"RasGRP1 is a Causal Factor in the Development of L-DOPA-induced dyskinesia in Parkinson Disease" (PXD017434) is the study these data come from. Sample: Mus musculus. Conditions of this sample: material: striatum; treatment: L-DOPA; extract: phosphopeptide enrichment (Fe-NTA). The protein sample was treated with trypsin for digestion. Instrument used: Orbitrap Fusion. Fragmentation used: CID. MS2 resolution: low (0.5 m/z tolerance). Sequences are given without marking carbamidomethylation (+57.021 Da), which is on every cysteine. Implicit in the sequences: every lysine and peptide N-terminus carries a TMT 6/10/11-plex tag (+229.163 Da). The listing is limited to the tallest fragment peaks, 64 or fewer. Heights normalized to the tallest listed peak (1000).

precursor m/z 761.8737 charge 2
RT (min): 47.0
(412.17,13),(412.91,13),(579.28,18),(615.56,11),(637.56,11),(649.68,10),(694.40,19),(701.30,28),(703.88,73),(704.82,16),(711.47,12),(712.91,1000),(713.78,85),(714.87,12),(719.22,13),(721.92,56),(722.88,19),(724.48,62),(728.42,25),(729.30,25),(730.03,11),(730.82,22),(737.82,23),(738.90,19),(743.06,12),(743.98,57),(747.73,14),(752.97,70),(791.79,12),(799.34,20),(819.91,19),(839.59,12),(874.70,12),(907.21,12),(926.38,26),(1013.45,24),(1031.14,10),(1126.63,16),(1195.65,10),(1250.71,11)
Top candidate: S[Phospho]ISSDSSSSK (98%)
PTMs: phosphorylation on S1; Elemental formula: C53[13C]8H106N13[15N]2O27P; Monoisotopic mass: 1521.7329 Da; Error: -0.1 ppm; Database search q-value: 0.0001; Organism: Mus musculus; Neutral mass: 1521.733 Da; Order taken from the database: S1-I2, S4-D5, S6-K10
What each peak is:
(412.17,13) <n/a>,(412.91,13) <n/a>,(579.28,18) <n/a>,(615.56,11) <n/a>,(637.56,11) <n/a>,(649.68,10) <n/a>,(694.40,19) <n/a>,(701.30,28) <b5-H3PO4>,(703.88,73) <n/a>,(704.82,16) <n/a>,(711.47,12) <n/a>,(712.91,1000) <parent-H3PO4++>,(713.78,85) <n/a>,(714.87,12) <n/a>,(719.22,13) <n/a>,(721.92,56) <n/a>,(722.88,19) <n/a>,(724.48,62) <y5>,(728.42,25) <n/a>,(729.30,25) <n/a>,(730.03,11) <n/a>,(730.82,22) <n/a>,(737.82,23) <n/a>,(738.90,19) <n/a>,(743.06,12) <n/a>,(743.98,57) <n/a>,(747.73,14) <n/a>,(752.97,70) <parent-H2O++>,(791.79,12) <n/a>,(799.34,20) <n/a>,(819.91,19) <n/a>,(839.59,12) <n/a>,(874.70,12) <n/a>,(907.21,12) <n/a>,(926.38,26) <y7>,(1013.45,24) <y8>,(1031.14,10) <n/a>,(1126.63,16) <n/a>,(1195.65,10) <n/a>,(1250.71,11) <n/a>